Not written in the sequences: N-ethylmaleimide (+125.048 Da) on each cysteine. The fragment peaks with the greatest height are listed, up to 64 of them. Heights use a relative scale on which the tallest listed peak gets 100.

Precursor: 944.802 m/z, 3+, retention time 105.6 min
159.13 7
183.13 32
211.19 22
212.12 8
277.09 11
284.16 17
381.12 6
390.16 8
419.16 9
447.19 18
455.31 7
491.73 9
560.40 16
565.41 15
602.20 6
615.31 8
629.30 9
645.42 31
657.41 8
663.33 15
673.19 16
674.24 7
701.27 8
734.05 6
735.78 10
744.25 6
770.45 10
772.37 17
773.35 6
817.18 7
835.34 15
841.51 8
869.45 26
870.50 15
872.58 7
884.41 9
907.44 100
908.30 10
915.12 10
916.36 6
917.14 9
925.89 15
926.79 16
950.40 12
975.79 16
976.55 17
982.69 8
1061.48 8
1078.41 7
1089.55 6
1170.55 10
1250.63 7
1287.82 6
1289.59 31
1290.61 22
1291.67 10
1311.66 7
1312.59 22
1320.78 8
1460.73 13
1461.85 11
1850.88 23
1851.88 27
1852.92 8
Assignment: LPPGEYILVPSTFEPNKDGDFCIR (prob. 0.99)
Modified residues: only the fixed ones | Explained intensity: 53% | Bond coverage: 13 of 23 | From protein: Calpain-2 catalytic subunit (CAPN2, P17655) | Position in protein: 477-500 | Precursor neutral mass: 2831.384 Da
Marked peaks: 663.33 -> y4, 390.16 -> y5++, 835.34 -> y6, 950.40 -> y7, 1078.41 -> y8, 1289.59 -> y10, 645.42 -> y10++, 1850.88 -> y15, 925.89 -> y15++, 975.79 -> y16++, 1170.55 -> y19++, 1311.66 -> y22++, 907.44 -> y23+++, 211.19 -> b2, 657.41 -> b6, 770.45 -> b7, 982.69 -> b9, 772.37 -> b14++, 1061.48 -> y8-NH3, 917.14 -> y15-H2O++, 1320.78 -> b23-H2O++, 183.13 -> a2, 629.30 -> a6, 1290.61 -> y10 M+1, 1851.88 -> y15 M+1

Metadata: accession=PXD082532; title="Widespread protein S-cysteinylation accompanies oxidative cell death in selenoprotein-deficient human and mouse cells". Organisms in this study: Homo sapiens and Mus musculus. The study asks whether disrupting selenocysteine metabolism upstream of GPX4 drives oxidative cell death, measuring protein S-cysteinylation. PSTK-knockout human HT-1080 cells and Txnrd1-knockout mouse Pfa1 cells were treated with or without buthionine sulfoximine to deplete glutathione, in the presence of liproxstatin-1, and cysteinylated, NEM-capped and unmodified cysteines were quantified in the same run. In situ TCA precipitation, lysis with NEM thiol blocking, acetone re-precipitation, in-gel trypsin digestion; C18 nanoLC 130-min gradient, Orbitrap Fusion Lumos with FAIMS (-40/-55/-70 V), DDA with HCD and ion-trap MS2. Recorded for this sample: extract: in-gel tryptic digest. The proteins had been digested by trypsin. Instrument = Orbitrap Fusion Lumos; fragmentation = HCD. Low-resolution MS/MS; allow 0.5 m/z on fragment masses.